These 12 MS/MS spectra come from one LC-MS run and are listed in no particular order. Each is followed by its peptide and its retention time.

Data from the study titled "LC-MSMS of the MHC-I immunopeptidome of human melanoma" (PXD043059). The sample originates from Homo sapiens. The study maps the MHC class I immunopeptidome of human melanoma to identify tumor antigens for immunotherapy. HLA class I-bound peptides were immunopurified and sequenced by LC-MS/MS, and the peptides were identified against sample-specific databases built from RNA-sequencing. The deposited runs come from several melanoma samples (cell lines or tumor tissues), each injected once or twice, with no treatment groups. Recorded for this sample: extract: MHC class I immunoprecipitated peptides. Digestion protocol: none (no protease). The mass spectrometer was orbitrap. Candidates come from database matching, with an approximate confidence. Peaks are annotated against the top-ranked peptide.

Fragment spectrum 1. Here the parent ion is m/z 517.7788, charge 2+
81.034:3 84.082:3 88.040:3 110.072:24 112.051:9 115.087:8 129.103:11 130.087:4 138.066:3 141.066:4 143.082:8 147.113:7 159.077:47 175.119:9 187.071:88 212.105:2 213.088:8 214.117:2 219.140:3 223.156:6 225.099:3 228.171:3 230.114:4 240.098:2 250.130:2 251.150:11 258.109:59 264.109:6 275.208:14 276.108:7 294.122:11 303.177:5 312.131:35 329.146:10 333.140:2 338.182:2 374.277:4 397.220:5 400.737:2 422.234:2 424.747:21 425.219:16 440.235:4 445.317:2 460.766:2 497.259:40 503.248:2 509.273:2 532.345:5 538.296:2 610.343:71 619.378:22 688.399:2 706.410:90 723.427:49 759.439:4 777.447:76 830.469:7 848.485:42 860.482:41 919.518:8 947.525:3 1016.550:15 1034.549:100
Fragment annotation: 147.113 = y1 | 275.208 = y2 | 374.277 = y3 | 445.317 = y4 | 532.345 = y5 | 619.378 = y6 | 706.410 = y7 | 777.447 = y8 | 848.485 = y9 | 424.747 = y9 2+ | 919.518 = y10 | 187.071 = b2 | 258.109 = b3 | 329.146 = b4 | 129.103 = y1-H2O | 130.087 = y1-NH3 | 688.399 = y7-H2O | 759.439 = y8-H2O | 830.469 = y9-H2O | 240.098 = b3-H2O | 88.040 = a1 | 159.077 = a2 | 230.114 = a3 | 1034.549 = p | 115.087 = int. AA-CO | 143.082 = int. AA | 214.117 = int. AAA | 228.171 = int. VK | 333.140 = int. ASSS | 84.082 = imm(K-NH3)
Peptide call: DAAASSSAVKK - secure, 99%
RT: 14.6 min

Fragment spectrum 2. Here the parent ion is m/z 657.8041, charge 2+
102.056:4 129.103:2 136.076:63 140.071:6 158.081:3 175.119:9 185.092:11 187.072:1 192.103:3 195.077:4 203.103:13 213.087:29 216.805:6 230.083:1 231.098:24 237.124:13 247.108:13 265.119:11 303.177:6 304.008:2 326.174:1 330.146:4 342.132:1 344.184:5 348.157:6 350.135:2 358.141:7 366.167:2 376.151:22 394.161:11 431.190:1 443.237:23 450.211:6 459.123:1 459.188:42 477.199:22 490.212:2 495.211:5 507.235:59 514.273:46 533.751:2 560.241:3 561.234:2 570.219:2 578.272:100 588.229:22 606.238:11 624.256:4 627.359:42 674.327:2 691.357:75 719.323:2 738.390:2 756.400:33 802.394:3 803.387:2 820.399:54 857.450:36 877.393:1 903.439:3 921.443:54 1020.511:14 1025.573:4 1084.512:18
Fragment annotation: 175.119 = y1 | 303.177 = y2 | 450.211 = y3 | 507.235 = y4 | 578.272 = y5 | 691.357 = y6 | 820.399 = y7 | 921.443 = y8 | 1084.512 = y9 | 231.098 = b2 | 394.161 = b3 | 495.211 = b4 | 624.256 = b5 | 443.237 = y4-CH4SO | 490.212 = y4-NH3 | 514.273 = y5-CH4SO | 627.359 = y6-CH4SO | 674.327 = y6-NH3 | 756.400 = y7-CH4SO | 802.394 = y7-H2O | 857.450 = y8-CH4SO | 903.439 = y8-H2O | 1020.511 = y9-CH4SO | 533.751 = y9-H2O 2+ | 213.087 = b2-H2O | 376.151 = b3-H2O | 477.199 = b4-H2O | 606.238 = b5-H2O | 719.323 = b6-H2O | 102.056 = a1 | 203.103 = a2 | 366.167 = a3 | 237.124 = int. TY-CO | 247.108 = int. TY-H2O | 265.119 = int. TY | 326.174 = int. TEI-H2O | 344.184 = int. TEI | 136.076 = imm(Y)
Peptide call: ETYTEIAGM(ox)QR - secure, 99%
RT: 41.4 min

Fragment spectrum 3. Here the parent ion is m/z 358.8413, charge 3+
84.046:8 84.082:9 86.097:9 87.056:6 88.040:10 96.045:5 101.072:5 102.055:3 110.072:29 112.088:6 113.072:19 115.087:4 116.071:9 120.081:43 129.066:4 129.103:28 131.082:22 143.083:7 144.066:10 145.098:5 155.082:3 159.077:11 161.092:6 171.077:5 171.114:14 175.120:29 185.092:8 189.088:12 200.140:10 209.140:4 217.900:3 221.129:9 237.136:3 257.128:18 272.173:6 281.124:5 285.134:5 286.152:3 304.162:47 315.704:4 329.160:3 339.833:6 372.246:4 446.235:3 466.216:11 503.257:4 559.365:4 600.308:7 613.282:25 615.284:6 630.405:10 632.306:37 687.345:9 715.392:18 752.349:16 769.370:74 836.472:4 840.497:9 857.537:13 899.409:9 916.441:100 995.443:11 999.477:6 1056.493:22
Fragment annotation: 175.120 = y1 | 304.162 = y2 | 632.306 = y5 | 769.370 = y6 | 257.128 = y6 3+ | 916.441 = y7 | 339.833 = y8 3+ | 159.077 = b2 | 286.152 = y2-H2O | 615.284 = y5-NH3 | 752.349 = y6-NH3 | 899.409 = y7-NH3 | 999.477 = y8-H2O | 131.082 = a2 | 285.134 = int. FH | 329.160 = int. GRD | 466.216 = int. HGRD | 84.046 = imm(E-H2O) | 88.040 = imm(D) | 102.055 = imm(E) | 110.072 = imm(H) | 112.088 = imm(R-NH3) | 120.081 = imm(F)
Peptide call: GTFHGRDER - secure, 99%
RT: 12.5 min

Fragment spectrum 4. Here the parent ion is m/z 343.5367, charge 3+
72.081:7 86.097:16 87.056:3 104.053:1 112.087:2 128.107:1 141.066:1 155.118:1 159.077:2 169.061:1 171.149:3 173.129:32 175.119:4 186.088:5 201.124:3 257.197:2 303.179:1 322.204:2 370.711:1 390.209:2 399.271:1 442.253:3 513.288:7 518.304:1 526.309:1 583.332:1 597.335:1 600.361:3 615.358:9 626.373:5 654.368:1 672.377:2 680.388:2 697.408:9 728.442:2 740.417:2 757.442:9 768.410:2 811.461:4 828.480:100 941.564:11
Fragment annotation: 175.119 = y1 | 303.179 = y2 | 322.204 = y5 2+ | 757.442 = y6 | 828.480 = y7 | 941.564 = y8 | 201.124 = b2 | 442.253 = y3-NH3 | 513.288 = y4-NH3 | 626.373 = y5-NH3 | 740.417 = y6-NH3 | 370.711 = y6-NH3 2+ | 811.461 = y7-NH3 | 173.129 = a2 | 186.088 = int. AN | 86.097 = imm(L/I) | 87.056 = imm(N) | 112.087 = imm(R-NH3)
Peptide call: SLANIARQR - secure, 99%
RT: 33.2 min

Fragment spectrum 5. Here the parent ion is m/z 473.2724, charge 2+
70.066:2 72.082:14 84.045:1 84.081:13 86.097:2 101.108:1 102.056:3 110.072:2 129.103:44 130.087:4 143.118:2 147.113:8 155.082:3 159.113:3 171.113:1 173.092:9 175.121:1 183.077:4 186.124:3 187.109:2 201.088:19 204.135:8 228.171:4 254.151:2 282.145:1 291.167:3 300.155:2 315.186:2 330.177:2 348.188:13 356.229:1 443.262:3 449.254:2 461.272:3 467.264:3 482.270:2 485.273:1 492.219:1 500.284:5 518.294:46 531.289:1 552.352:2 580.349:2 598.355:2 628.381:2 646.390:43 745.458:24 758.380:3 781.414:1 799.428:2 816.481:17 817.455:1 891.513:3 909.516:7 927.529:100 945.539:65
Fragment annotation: 147.113 = y1 | 204.135 = y2 | 291.167 = y3 | 348.188 = y4 | 461.272 = y5 | 518.294 = y6 | 646.390 = y7 | 745.458 = y8 | 201.088 = b2 | 300.155 = b3 | 485.273 = b5 | 598.355 = b6 | 799.428 = b9 | 129.103 = y1-H2O | 130.087 = y1-NH3 | 186.124 = y2-H2O | 187.109 = y2-NH3 | 330.177 = y4-H2O | 443.262 = y5-H2O | 500.284 = y6-H2O | 628.381 = y7-H2O | 315.186 = y7-NH3 2+ | 183.077 = b2-H2O | 282.145 = b3-H2O | 467.264 = b5-H2O | 580.349 = b6-H2O | 781.414 = b9-H2O | 102.056 = a1 | 173.092 = a2 | 945.539 = p | 143.118 = int. AV-CO | 171.113 = int. AV | 228.171 = int. VK | 356.229 = int. AVKG | 72.082 = imm(V) | 84.045 = imm(E-H2O) | 84.081 = imm(K-NH3) | 86.097 = imm(L/I) | 101.108 = imm(K)
Peptide call: EAVKGIGSGK - secure, 99%
RT: 20.4 min

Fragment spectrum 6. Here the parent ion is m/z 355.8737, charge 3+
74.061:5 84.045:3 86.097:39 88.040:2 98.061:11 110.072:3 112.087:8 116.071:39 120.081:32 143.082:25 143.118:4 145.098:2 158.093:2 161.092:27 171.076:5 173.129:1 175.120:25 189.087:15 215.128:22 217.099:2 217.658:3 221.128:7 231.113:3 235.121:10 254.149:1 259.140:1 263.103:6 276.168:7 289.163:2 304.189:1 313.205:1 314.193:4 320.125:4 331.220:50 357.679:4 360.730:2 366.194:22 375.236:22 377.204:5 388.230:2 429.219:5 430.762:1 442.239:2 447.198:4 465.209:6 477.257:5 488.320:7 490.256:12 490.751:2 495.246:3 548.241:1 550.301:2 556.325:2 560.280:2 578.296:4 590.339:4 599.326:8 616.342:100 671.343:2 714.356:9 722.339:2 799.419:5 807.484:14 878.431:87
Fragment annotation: 175.120 = y1 | 276.168 = y2 | 375.236 = y3 | 488.320 = y4 | 235.121 = b2 | 465.209 = b4 | 578.296 = b5 | 158.093 = y1-NH3 | 259.140 = y2-NH3 | 447.198 = b4-H2O | 560.280 = b5-H2O | 550.301 = a5 | 74.061 = imm(T) | 84.045 = imm(E-H2O) | 86.097 = imm(L/I) | 110.072 = imm(H) | 112.087 = imm(R-NH3)
Peptide call: HPTEIIVTR - secure, 99%
RT: 38.4 min

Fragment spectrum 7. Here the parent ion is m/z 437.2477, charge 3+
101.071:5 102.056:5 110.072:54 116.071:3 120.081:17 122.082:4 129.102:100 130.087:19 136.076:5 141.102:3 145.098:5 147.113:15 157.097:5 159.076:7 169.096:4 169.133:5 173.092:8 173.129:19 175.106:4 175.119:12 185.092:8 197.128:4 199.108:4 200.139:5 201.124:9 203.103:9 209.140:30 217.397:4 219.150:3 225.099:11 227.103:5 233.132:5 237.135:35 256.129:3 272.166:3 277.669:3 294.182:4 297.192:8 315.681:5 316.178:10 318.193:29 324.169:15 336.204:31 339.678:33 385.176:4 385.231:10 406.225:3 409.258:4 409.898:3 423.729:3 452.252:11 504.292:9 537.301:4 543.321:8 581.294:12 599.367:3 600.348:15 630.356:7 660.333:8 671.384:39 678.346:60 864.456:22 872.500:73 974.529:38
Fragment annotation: 147.113 = y1 | 294.182 = y2 | 452.252 = y4 | 581.294 = y5 | 678.346 = y6 | 339.678 = y6 2+ | 974.529 = y9 | 537.301 = y10 2+ | 237.135 = b2 | 336.204 = b3 | 504.292 = b5 | 129.102 = y1-H2O | 130.087 = y1-NH3 | 660.333 = y6-H2O | 318.193 = b3-H2O | 209.140 = a2 | 141.102 = int. PA-CO | 159.076 = int. GT | 169.096 = int. PA | 169.133 = int. VP-CO | 197.128 = int. VP | 199.108 = int. PE-CO | 200.139 = int. AK | 227.103 = int. PE | 297.192 = int. PAK | 385.176 = int. PEGT | 102.056 = imm(E) | 110.072 = imm(H) | 120.081 = imm(F)
Peptide call: HVVPAKPEGTFK - secure, 99%
RT: 31.5 min

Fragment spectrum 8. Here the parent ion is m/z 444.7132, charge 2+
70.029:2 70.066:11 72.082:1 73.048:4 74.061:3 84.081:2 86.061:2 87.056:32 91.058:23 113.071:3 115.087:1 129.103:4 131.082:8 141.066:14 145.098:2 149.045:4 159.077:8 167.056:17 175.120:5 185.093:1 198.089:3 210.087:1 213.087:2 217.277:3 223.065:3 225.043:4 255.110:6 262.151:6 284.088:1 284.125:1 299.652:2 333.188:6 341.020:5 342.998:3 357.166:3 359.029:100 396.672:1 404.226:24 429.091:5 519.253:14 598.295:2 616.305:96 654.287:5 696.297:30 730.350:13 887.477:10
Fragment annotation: 175.120 = y1 | 262.151 = y2 | 333.188 = y3 | 404.226 = y4 | 519.253 = y5 | 616.305 = y6 | 730.350 = y7 | 159.077 = b2 | 598.295 = y6-H2O | 299.652 = y6-H2O 2+ | 357.166 = y7-NH3 2+ | 141.066 = b2-H2O | 255.110 = b3-H2O | 696.297 = b8-H2O | 131.082 = a2 | 185.093 = int. PD-CO | 213.087 = int. PD | 284.125 = int. PDA | 70.066 = imm(P) | 74.061 = imm(T) | 87.056 = imm(N)
Peptide call: GTNPDAASR - secure, 99%
RT: 14.2 min

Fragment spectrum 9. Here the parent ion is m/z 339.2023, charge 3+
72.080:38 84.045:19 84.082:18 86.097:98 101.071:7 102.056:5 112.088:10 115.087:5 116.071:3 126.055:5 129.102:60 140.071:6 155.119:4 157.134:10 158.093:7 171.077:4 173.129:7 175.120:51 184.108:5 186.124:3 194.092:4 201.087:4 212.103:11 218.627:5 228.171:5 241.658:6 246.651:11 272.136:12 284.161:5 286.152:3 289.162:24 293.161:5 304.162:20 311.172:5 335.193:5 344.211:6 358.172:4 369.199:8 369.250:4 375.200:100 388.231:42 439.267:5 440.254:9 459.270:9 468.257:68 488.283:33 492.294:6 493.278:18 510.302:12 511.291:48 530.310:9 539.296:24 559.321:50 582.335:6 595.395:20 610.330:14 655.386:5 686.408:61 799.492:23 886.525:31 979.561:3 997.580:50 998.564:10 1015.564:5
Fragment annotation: 175.120 = y1 | 304.162 = y2 | 375.200 = y3 | 488.283 = y4 | 559.321 = y5 | 344.211 = y6 2+ | 158.093 = y1-NH3 | 286.152 = y2-H2O | 358.172 = y3-NH3 | 212.103 = b2-H2O | 311.172 = b3-H2O | 439.267 = b4-H2O | 440.254 = b4-NH3 | 510.302 = b5-H2O | 511.291 = b5-NH3 | 101.071 = a1 | 201.087 = int. AE | 228.171 = int. VK | 72.080 = imm(V) | 84.045 = imm(E-H2O) | 84.082 = imm(K-NH3) | 86.097 = imm(L/I) | 102.056 = imm(E) | 112.088 = imm(R-NH3)
Peptide call: QTVKALAER - secure, 99%
RT: 26.7 min

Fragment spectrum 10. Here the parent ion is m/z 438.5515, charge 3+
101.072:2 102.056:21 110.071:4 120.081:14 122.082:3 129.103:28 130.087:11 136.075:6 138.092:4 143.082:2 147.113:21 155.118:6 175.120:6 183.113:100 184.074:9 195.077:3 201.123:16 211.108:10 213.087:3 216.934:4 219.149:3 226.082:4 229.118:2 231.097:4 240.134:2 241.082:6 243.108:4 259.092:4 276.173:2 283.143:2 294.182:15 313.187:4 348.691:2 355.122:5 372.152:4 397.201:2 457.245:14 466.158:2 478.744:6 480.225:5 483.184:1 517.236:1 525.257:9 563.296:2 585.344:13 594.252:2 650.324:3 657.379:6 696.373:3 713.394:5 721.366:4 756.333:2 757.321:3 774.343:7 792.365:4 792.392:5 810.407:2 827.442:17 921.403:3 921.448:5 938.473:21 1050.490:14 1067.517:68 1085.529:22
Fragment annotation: 147.113 = y1 | 294.182 = y2 | 457.245 = y3 | 585.344 = y4 | 713.394 = y5 | 827.442 = y6 | 478.744 = y7 2+ | 1085.529 = y8 | 229.118 = b2 | 129.103 = y1-H2O | 130.087 = y1-NH3 | 276.173 = y2-H2O | 696.373 = y5-NH3 | 348.691 = y5-NH3 2+ | 810.407 = y6-NH3 | 938.473 = y7-H2O | 1067.517 = y8-H2O | 211.108 = b2-H2O | 102.056 = a1 | 201.123 = a2 | 231.097 = int. EE-CO | 241.082 = int. EE-H2O | 243.108 = int. NQ | 259.092 = int. EE | 372.152 = int. ENQ | 101.072 = imm(Q) | 120.081 = imm(F) | 136.075 = imm(Y)
Peptide call: EVEENQKYFK - secure, 99%
RT: 33.6 min

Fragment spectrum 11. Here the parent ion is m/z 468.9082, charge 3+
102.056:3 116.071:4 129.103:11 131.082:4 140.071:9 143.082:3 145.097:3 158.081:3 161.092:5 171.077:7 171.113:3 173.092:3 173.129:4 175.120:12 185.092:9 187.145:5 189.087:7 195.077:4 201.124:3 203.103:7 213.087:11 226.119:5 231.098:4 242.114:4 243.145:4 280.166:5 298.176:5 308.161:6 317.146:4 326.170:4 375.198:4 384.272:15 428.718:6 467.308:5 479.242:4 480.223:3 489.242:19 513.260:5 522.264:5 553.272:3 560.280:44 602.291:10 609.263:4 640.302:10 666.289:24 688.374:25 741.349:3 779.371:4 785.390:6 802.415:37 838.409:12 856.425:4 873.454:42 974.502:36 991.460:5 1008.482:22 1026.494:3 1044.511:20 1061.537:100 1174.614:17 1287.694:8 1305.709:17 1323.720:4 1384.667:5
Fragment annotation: 175.120 = y1 | 375.198 = y3 | 489.242 = y4 | 560.280 = y5 | 688.374 = y6 | 802.415 = y7 | 873.454 = y8 | 974.502 = y9 | 1061.537 = y10 | 1174.614 = y11 | 231.098 = b2 | 785.390 = y7-NH3 | 856.425 = y8-NH3 | 428.718 = y8-NH3 2+ | 479.242 = y9-NH3 2+ | 1044.511 = y10-NH3 | 522.264 = y10-H2O 2+ | 213.087 = b2-H2O | 326.170 = b3-H2O | 102.056 = a1 | 203.103 = a2 | 145.097 = int. TA-CO | 161.092 = int. ST-CO | 171.077 = int. ST-H2O | 173.092 = int. TA | 173.129 = int. IS-CO | 189.087 = int. ST | 201.124 = int. IS | 243.145 = int. NK
Peptide call: ETISTANKANAER - secure, 99%
RT: 21.5 min

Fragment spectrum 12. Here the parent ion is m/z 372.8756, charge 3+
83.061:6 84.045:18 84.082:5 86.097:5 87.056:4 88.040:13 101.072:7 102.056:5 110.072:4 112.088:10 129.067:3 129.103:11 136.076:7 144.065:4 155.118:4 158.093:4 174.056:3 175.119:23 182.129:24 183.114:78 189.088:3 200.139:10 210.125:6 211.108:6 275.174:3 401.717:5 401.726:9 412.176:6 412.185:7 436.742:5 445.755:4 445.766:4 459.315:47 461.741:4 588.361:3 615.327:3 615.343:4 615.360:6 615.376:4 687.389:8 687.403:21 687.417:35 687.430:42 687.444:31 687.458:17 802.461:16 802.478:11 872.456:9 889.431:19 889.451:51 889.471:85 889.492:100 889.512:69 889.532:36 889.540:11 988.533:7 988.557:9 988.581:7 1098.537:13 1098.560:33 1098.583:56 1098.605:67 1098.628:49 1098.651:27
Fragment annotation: 175.119 = y1 | 459.315 = y3 | 588.361 = y4 | 687.430 = y5 | 802.461 = y6 | 401.726 = y6 2+ | 889.492 = y7 | 988.557 = y8 | 158.093 = y1-NH3 | 872.456 = y7-NH3 | 210.125 = b2-H2O | 211.108 = b2-NH3 | 412.185 = b4-H2O | 101.072 = a1 | 200.139 = a2 | 84.045 = imm(E-H2O) | 84.082 = imm(K-NH3) | 88.040 = imm(D) | 102.056 = imm(E) | 112.088 = imm(R-NH3)
Peptide call: QVSDVEKRR - secure, 99%
RT: 14.7 min